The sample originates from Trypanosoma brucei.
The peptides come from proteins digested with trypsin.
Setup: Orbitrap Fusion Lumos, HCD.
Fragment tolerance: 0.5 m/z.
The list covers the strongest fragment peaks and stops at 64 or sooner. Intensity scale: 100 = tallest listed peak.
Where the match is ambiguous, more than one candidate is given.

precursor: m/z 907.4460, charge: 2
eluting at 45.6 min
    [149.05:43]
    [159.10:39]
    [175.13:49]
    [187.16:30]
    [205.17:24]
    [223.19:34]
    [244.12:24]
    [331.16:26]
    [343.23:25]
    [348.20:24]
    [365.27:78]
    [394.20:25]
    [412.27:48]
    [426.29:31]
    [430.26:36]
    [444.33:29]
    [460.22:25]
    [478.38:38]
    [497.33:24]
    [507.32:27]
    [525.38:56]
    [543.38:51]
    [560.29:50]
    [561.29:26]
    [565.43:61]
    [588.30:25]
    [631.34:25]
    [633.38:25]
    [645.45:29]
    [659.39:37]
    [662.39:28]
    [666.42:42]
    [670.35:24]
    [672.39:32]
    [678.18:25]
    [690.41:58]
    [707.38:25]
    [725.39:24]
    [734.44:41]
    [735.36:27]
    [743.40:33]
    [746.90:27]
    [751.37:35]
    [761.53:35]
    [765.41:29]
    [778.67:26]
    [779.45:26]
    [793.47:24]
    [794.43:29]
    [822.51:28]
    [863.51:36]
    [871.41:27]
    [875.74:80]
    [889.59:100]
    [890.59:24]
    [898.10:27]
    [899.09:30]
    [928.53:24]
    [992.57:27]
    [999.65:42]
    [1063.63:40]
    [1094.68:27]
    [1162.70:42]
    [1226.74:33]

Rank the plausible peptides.
WASDKYAEEM[Oxidation]VLLSR (99%)

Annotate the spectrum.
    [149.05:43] n/a
    [159.10:39] n/a
    [175.13:49] y1
    [187.16:30] n/a
    [205.17:24] n/a
    [223.19:34] n/a
    [244.12:24] y2-H2O
    [331.16:26] n/a
    [343.23:25] n/a
    [348.20:24] n/a
    [365.27:78] n/a
    [394.20:25] n/a
    [412.27:48] n/a
    [426.29:31] n/a
    [430.26:36] n/a
    [444.33:29] n/a
    [460.22:25] b4
    [478.38:38] n/a
    [497.33:24] n/a
    [507.32:27] n/a
    [525.38:56] n/a
    [543.38:51] n/a
    [560.29:50] a5
    [561.29:26] n/a
    [565.43:61] n/a
    [588.30:25] b5
    [631.34:25] n/a
    [633.38:25] n/a
    [645.45:29] n/a
    [659.39:37] n/a
    [662.39:28] n/a
    [666.42:42] n/a
    [670.35:24] n/a
    [672.39:32] n/a
    [678.18:25] n/a
    [690.41:58] n/a
    [707.38:25] n/a
    [725.39:24] n/a
    [734.44:41] y6
    [735.36:27] n/a
    [743.40:33] n/a
    [746.90:27] n/a
    [751.37:35] b6
    [761.53:35] n/a
    [765.41:29] n/a
    [778.67:26] n/a
    [779.45:26] n/a
    [793.47:24] n/a
    [794.43:29] a7
    [822.51:28] b7
    [863.51:36] y7
    [871.41:27] n/a
    [875.74:80] n/a
    [889.59:100] n/a
    [890.59:24] n/a
    [898.10:27] n/a
    [899.09:30] n/a
    [928.53:24] n/a
    [992.57:27] y8
    [999.65:42] n/a
    [1063.63:40] y9
    [1094.68:27] n/a
    [1162.70:42] n/a
    [1226.74:33] y10

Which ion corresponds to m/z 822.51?
The ion b7 gives the peak at m/z 822.51; it corresponds to the first 7 residues (WASDKYA), charge 1+.

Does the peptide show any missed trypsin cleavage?
Missed cleavage count: 1; located after K5.

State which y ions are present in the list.
y1, y6, y7, y8, y9 and y10.